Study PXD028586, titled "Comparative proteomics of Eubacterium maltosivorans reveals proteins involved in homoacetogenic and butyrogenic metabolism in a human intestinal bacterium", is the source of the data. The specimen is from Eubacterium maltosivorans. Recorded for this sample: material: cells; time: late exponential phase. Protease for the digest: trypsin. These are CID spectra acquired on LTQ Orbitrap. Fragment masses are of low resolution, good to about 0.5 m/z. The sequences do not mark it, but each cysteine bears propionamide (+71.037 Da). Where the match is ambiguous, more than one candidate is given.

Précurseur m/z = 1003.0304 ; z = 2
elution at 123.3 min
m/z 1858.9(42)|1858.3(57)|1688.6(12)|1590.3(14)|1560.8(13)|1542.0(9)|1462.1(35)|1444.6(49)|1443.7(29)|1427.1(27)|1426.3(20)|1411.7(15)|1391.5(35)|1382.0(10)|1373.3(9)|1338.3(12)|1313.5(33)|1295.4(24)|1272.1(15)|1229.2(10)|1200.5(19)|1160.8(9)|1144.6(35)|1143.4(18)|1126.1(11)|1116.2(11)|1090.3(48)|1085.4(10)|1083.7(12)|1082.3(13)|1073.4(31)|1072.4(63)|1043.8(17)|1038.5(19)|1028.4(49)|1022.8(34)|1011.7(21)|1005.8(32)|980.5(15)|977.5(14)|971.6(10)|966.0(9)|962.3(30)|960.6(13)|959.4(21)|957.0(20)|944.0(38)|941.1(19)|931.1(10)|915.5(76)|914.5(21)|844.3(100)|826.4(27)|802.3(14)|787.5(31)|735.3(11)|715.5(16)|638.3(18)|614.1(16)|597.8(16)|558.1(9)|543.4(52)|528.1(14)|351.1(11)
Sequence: ETIANYLTAIAETAPEAVK
Match confidence: 99%
PTMs: none | Protein's organism: Eubacterium maltosivorans | Stretches of unproven order: E1-Y6, T8-A9, P15-E16, A17-V18
Fragment assignments: 844.3: y8; 915.5: y9; 1072.4: b10-H2O; 543.4: y5; 1444.6: b14-H2O; 1028.4: y10; 1090.3: b10; 1858.9: b18; 1391.5: b13; 1313.5: y13; 1073.4: b10-H2O isotope; 826.4: y8-H2O; 959.4: b9-H2O; 1200.5: y12; 1143.4: b11-H2O; 614.1: y6; 715.5: y7; 977.5: b9; 1688.6: b16